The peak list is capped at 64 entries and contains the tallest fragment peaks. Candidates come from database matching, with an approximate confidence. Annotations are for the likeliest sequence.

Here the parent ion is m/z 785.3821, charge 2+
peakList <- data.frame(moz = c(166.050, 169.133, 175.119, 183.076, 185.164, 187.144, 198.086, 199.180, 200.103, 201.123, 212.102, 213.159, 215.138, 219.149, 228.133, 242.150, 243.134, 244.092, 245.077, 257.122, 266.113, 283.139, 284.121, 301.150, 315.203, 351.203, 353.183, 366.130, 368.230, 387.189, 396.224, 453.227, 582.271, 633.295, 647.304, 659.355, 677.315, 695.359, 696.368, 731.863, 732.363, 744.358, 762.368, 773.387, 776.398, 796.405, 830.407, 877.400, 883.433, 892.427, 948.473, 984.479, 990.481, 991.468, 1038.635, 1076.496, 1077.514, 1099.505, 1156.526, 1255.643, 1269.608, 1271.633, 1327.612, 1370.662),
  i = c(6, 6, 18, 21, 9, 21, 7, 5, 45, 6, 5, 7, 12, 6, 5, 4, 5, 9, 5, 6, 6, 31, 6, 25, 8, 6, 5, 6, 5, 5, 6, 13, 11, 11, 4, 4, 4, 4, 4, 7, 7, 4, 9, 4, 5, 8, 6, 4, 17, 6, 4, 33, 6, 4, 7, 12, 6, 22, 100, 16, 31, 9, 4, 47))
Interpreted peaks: y1 = 175.119 | y3 = 453.227 | y4 = 582.271 | y5 = 695.359 | y6 = 796.405 | y7 = 883.433 | y8 = 984.479 | y9 = 1099.505 | y10 = 1156.526 | y11 = 1269.608 | y12 = 1370.662 | b2 = 200.103 | b3 = 301.150 | y12-17(2+) = 677.315 | b2-17 = 183.076 | b3-18 = 283.139 | b3-17 = 284.121 | b4-18 = 396.224 | internal TL-28 = 187.144 | internal TL = 215.138 | internal LE = 243.134 | internal TLGD = 387.189
Peptide: AQTLGDTSTLEFMR
P(correct): 99%
Runners-up: n/a
PTMs: none
Chemical formula: C66H108N18O24S
Theoretical neutral mass: 1568.7505 Da
Precursor mass error: -0.5 ppm
Cleavages seen: 11 of 13
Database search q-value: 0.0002
Observed mass: 1568.750 Da
Residues the ladder does not order: A1-Q2, F12-M13

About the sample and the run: Source organism: Nicotiana benthamiana. The peptides come from proteins digested with trypsin. Instrument: Q Exactive, HCD.